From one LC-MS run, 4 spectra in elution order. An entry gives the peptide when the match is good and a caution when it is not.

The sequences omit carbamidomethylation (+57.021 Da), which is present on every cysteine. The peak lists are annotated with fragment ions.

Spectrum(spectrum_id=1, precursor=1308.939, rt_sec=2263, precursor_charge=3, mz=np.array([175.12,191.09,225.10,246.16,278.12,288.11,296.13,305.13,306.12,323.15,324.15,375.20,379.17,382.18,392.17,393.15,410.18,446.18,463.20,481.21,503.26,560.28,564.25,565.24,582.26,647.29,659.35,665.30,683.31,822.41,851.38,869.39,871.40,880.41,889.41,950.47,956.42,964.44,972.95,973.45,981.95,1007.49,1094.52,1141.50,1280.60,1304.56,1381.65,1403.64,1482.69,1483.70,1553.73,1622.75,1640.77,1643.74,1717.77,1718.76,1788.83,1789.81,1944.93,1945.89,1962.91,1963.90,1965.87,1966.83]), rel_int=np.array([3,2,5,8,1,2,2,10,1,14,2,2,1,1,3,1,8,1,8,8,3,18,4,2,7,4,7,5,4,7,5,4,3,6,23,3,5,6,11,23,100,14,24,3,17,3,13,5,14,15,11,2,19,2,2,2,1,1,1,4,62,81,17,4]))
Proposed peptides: unidentified

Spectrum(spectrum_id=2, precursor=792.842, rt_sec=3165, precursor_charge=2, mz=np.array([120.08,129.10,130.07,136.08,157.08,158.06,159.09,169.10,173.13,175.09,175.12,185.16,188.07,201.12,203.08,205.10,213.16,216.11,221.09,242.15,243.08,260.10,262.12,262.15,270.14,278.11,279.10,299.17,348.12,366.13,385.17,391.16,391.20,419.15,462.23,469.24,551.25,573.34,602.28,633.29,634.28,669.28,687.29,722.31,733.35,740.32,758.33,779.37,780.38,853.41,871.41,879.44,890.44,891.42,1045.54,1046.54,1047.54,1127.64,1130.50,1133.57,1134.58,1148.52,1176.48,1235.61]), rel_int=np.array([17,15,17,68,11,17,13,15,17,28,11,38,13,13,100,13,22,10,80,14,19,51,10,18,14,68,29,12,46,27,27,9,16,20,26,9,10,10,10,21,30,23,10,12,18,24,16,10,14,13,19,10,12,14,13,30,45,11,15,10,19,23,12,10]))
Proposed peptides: unassigned

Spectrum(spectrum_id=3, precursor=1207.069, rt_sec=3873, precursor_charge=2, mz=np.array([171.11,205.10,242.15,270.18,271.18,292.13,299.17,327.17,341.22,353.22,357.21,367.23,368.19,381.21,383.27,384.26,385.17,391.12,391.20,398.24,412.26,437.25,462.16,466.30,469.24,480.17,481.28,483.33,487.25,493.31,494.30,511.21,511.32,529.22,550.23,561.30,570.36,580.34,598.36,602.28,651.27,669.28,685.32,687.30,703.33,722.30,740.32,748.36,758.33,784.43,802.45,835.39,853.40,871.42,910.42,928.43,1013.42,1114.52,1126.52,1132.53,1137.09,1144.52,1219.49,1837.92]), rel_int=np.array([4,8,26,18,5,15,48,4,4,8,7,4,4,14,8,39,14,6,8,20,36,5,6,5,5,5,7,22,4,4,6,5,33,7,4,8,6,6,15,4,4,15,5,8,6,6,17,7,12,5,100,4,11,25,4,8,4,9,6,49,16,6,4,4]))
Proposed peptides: no confident match

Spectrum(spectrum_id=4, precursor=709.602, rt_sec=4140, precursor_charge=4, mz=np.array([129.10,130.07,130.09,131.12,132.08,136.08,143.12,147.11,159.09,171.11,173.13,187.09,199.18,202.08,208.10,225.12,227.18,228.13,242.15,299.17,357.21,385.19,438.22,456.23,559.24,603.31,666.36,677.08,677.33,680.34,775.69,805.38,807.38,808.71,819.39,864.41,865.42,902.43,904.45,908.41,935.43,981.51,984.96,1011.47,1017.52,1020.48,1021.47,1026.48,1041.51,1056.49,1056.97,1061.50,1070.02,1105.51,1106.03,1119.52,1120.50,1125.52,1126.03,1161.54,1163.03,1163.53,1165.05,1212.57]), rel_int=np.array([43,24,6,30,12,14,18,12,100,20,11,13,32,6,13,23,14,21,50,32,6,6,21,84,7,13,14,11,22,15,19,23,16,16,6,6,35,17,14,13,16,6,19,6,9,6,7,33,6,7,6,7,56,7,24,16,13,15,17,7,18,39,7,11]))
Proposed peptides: unidentified

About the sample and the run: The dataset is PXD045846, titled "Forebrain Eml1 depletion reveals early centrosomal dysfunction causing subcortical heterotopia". Sample organism: Mus musculus. Sample details: strain: Neuro2A; material: cells; genotype: BioID-EML1 wild type; treatment: biotin; dose: 0.05 mM; extract: streptavidin pull-down of biotinylated proteins. enzyme=trypsin. Fragmentation: HCD; instrument: Q Exactive.